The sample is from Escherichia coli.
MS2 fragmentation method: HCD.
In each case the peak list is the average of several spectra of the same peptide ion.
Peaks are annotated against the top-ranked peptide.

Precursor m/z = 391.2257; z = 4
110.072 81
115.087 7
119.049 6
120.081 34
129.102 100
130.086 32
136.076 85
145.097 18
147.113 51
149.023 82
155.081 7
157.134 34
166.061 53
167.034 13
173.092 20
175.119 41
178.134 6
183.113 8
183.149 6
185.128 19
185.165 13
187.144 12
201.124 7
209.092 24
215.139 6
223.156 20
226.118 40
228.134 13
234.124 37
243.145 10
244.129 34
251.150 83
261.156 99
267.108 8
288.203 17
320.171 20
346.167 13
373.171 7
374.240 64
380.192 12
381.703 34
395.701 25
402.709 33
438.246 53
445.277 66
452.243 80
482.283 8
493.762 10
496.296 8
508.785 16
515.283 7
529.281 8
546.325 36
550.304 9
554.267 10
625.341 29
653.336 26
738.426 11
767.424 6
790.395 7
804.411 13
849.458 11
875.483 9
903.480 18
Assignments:
147.113  y1
261.156  y2
374.240  y3
445.277  y4
546.325  y5
251.150  b2
380.192  b3
804.411  b7
402.709  b7^2+
903.480  b8
452.243  b8^2+
508.785  b9^2+
129.102  y1-H2O
130.086  y1-NH3
243.145  y2-H2O
244.129  y2-NH3
550.304  b10-H2O^2+
223.156  a2
875.483  a8
145.097  int(TA-CO)
155.081  int(PG)
157.134  int(AL-CO)
173.092  int(TA)
185.128  int(AL)
187.144  int(LT-CO)
215.139  int(LT)
228.134  int(LN)
267.108  int(HE)
110.072  imm. H
Plausible peptides:
1) IHENRPGVLTALNK, probability 99%
Modifications: none
Theoretical neutral mass: 1560.8736 Da
Bond coverage: 9 of 13
Protein's organism: Escherichia coli
Order not shown by the fragments: I1-H2, N4-G7